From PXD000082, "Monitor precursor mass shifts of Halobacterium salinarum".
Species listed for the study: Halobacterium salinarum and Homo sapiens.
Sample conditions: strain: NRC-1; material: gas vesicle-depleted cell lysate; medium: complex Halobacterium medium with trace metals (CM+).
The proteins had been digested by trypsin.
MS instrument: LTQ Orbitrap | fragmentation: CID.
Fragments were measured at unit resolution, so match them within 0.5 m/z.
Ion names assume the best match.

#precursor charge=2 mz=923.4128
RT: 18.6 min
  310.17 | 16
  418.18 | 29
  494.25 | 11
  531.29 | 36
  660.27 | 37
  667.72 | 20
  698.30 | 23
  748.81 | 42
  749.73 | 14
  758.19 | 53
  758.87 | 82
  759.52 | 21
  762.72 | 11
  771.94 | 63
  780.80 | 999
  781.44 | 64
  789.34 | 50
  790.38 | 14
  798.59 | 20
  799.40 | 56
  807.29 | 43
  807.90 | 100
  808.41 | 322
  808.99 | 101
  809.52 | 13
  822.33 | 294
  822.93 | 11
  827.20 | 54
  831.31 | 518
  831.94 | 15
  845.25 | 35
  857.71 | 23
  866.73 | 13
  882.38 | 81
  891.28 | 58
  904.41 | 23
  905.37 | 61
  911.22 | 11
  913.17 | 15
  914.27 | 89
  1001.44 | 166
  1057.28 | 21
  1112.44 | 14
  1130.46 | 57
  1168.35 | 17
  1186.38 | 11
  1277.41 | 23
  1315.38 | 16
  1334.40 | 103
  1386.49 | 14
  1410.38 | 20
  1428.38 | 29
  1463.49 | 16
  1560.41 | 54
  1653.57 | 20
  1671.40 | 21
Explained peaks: 418.18 -> y3 +QDR, 531.29 -> y4 +I, 660.27 -> y5 +E, 789.34 -> y6 +E, 904.41 -> y7 +D, 1001.44 -> y8 +P, 1130.46 -> y9 +E, 1277.41 -> y10 +M(+15.99), 1334.40 -> y11 +G, 780.80 -> y13 2+ +PE, 831.31 -> y14 2+ +T, 845.25 -> b8, 1057.28 -> b10 +PD, 1112.44 -> y9-H2O, 771.94 -> y13-H2O 2+, 822.33 -> y14-H2O 2+, 494.25 -> b5-H2O, 698.30 -> b7-H2O, 827.20 -> b8-H2O, 914.27 -> precursor-H2O 2+, 790.38 -> y6 13C
Match: IATPEGM(+15.99)EPDEEIQDR, secure, 99%
Source protein: Ornithine carbamoyltransferase, catabolic (arcB, Q48296); Taxon: Halobacterium salinarum; Order taken from the database: I1-A2, P4-E5, Q14-R16